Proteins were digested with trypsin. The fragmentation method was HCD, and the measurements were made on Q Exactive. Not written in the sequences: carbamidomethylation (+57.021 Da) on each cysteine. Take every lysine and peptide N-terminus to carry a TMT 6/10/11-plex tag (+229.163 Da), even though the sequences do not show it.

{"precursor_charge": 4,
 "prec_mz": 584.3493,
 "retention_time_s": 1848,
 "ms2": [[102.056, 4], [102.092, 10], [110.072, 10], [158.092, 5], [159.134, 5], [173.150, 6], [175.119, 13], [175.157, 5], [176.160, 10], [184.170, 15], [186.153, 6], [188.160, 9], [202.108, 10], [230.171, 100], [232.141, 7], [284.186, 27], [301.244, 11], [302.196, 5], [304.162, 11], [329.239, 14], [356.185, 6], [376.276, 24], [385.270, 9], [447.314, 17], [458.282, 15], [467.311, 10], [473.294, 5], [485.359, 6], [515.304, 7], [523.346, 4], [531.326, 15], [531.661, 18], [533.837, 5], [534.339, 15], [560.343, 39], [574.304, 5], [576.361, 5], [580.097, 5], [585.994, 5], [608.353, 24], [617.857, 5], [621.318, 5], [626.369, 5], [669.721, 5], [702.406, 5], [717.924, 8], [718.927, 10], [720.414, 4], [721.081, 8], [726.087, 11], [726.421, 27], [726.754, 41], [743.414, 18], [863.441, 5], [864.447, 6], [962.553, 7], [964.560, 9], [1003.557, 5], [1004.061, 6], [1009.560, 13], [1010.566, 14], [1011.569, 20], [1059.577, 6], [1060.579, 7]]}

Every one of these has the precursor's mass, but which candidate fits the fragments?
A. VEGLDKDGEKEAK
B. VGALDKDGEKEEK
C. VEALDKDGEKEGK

The peptide is VEGLDKDGEKEAK (A). How many b and y ions does each candidate match? 13 for A, 3 for B and 5 for C.

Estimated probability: 0.99
Labelled peaks:
y1 376.276
y2 447.314
y3 576.361
y4++ 467.311
y6++ 560.343
y7++ 617.857
y8+++ 531.326
y11+++ 626.369
b1 329.239
b2 458.282
b3 515.304
b5 743.414
b7++ 608.353
a1 301.244
parent-NH3++++ 580.097
imm E 102.056
tag ion 230.171
y8+++ M+1 531.661